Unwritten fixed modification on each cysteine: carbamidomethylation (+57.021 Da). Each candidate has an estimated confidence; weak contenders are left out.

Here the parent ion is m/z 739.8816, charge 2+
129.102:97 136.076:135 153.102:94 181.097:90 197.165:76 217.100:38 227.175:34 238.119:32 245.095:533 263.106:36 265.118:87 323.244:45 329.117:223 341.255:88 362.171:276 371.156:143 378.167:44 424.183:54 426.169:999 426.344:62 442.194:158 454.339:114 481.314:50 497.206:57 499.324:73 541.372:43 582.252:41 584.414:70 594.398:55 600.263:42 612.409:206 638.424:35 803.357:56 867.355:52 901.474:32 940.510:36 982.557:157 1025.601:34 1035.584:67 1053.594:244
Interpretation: KVIISAPSADAPM[+15.9949]Y [0.99]
Elemental formula: C66H107N15O21S; Monoisotopic mass: 1477.7487 Da; Error: -0.0 ppm; Share of listed intensity explained: 83%; Bonds covered: 7 of 13; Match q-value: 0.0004; Observed mass: 1477.749 Da; Order taken from the database: K1-I3, P7-D10, M13-Y14
Fragment ions:
* 426.169 = y3
* 245.095 = PM[+15.9949] internal
* 362.171 = y3-CH4SO
* 1053.594 = b11
* 329.117 = y2
* 612.409 = b6
* 442.194 = PSADA internal
* 982.557 = b10
* 371.156 = PSAD internal
* 136.076 = Y immonium
* 454.339 = b4
* 341.255 = b3
* 265.118 = y2-CH4SO
* 584.414 = a6
* 1035.584 = b11-H2O
* 426.344 = a4
* 497.206 = y4
* 803.357 = y8-CH4SO
* 594.398 = b6-H2O
* 867.355 = y8
* 323.244 = b3-H2O
* 541.372 = b5
* 217.100 = PM[+15.9949]-CO internal
* 1025.601 = a11
* 227.175 = II internal

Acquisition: The sample derives from Caenorhabditis elegans. Sample conditions: strain: syp-4::ha(ie29); gfp::cosa-1(meIs8); genotype: HA-tagged SYP-4, GFP-tagged COSA-1; material: meiotic nuclei from germline; time: young adult (48 hours after L1); medium: peptone-enriched nematode growth medium with E. coli OP50; treatment: bait: anti-HA antibody (SYP-4::HA); extract: anti-HA immunoprecipitation, in-gel digestion. The protease here was chymotrypsin.